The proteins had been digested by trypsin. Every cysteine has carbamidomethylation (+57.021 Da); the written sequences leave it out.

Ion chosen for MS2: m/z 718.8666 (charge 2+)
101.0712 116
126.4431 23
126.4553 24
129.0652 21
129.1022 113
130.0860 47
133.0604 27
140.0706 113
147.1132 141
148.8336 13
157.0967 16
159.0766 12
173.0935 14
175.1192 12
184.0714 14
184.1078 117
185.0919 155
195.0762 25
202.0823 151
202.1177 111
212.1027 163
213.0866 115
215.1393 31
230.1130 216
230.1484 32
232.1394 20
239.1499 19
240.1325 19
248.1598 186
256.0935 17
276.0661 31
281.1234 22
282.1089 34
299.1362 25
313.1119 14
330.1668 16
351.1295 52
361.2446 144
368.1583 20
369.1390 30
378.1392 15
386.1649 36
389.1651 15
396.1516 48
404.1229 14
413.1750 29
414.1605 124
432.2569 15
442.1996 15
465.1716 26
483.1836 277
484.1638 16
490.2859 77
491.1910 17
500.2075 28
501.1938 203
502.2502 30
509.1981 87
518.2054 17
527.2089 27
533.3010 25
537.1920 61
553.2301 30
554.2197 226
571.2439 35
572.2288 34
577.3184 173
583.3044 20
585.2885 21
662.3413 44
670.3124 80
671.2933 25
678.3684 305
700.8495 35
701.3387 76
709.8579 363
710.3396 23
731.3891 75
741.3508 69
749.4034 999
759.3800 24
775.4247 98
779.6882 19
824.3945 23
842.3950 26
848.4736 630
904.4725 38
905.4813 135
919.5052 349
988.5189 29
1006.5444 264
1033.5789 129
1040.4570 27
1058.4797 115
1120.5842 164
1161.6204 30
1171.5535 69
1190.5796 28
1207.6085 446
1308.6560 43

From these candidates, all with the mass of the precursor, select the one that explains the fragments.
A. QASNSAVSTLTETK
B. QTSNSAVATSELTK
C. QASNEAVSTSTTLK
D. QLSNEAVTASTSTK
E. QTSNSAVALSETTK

Selected: B, QTSNSAVATSELTK.

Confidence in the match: almost certain
Annotated peaks: a1 101.0712 | y1-H2O 129.1022 | y1-NH3 130.0860 | y1 147.1132 | int(SA) 159.0766 | int(AT) 173.0935 | int(SN-H2O) 184.0714 | int(SN) 202.0823 | a2 202.1177 | b2-H2O 212.1027 | b2-NH3 213.0866 | int(LT) 215.1393 | b2 230.1130 | y2-H2O 230.1484 | y2 248.1598 | b3-H2O 299.1362 | int(SEL) 330.1668 | y3 361.2446 | int(ATSE) 389.1651 | b4-H2O 413.1750 | b4-NH3 414.1605 | y4 490.2859 | b5-H2O 500.2075 | b5-NH3 501.1938 | b6-H2O 571.2439 | b6-NH3 572.2288 | y5 577.3184 | b7-H2O 670.3124 | b7-NH3 671.2933 | y6 678.3684 | p-H2O²⁺ 709.8579 | y7-H2O 731.3891 | b8-H2O 741.3508 | y7 749.4034 | b9-H2O 842.3950 | y8 848.4736 | y9 919.5052 | y10-H2O 988.5189 | y10 1006.5444 | b11-H2O 1058.4797 | y11 1120.5842 | b12-H2O 1171.5535 | y12-NH3 1190.5796 | y12 1207.6085 | y13 1308.6560